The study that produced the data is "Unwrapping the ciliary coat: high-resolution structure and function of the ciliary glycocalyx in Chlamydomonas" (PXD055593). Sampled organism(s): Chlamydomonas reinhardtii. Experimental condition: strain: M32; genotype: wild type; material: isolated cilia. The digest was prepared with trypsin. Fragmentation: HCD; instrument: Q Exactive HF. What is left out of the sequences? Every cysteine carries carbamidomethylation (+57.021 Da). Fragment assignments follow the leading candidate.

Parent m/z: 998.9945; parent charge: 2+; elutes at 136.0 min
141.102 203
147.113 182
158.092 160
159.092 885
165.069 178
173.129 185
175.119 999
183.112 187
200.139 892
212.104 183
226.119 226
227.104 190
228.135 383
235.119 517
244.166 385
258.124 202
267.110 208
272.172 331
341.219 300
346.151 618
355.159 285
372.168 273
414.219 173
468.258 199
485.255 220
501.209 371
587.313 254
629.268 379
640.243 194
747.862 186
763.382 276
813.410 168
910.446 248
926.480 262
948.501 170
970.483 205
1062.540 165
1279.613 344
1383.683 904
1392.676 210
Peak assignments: 175.119 y_1 | 948.501 y_8 | 1062.540 y_9 | 1383.683 y_12 | 228.135 b_2 | 414.219 b_3 | 485.255 b_4 | 158.092 y_1-NH3 | 747.862 y_13-H2O(2+) | 200.139 a_2 | 159.092 immonium W
Proposed peptides:
  NIWAEPSHNEETLSTLR: 90%
Modifications: none
Molecular formula: C86H133N25O30
Backbone bonds with an ion: 7 of 16
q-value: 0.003
Termini: one end was not made by the enzyme